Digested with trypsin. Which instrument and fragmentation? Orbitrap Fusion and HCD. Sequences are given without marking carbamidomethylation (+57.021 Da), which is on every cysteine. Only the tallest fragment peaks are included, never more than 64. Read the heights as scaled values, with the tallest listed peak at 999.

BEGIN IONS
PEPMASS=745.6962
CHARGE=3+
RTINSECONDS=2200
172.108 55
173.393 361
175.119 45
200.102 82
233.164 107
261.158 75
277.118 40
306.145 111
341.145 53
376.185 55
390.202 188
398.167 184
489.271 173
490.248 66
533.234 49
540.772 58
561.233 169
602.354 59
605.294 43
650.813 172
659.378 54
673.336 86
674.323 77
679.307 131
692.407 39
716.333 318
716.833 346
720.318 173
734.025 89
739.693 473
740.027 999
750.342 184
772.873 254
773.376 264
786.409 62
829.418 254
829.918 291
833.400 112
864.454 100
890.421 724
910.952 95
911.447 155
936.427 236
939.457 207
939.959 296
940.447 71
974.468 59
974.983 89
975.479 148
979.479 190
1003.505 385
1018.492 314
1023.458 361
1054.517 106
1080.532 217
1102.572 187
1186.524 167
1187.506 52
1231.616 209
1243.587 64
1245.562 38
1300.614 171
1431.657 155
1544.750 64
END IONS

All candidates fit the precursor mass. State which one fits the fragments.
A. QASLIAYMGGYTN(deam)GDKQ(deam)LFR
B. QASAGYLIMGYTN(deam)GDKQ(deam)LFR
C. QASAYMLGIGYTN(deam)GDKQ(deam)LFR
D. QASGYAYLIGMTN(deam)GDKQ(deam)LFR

B, namely QASAGYLIMGYTN(deam)GDKQ(deam)LFR.

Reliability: very strong
Annotated peaks: 172.108: a2, 175.119: y1, 200.102: b2, 233.164: internal LF-CO, 261.158: internal LF, 341.145: b4-NH3, 390.202: internal Q(deam)LF, 398.167: b5-NH3, 490.248: y8 2+, 540.772: y9 2+, 561.233: b6-NH3, 650.813: y11 2+, 673.336: b7-H2O, 674.323: b7-NH3, 692.407: y5, 716.333: y12 2+, 716.833: y12 2+ 13C, 739.693: precursor-H2O 3+, 740.027: precursor-NH3 3+, 772.873: y13 2+, 773.376: y13 2+ 13C, 786.409: b8-H2O, 829.418: y14 2+, 829.918: y14 2+ 13C, 864.454: y7, 910.952: y15 2+, 911.447: y15 2+ 13C, 939.457: y16 2+, 939.959: y16 2+ 13C, 974.468: b10-H2O, 974.983: y17 2+, 975.479: y17 2+ 13C, 979.479: y8, 1018.492: y18 2+, 1080.532: y9, 1243.587: y10, 1300.614: y11, 1431.657: y12, 1544.750: y13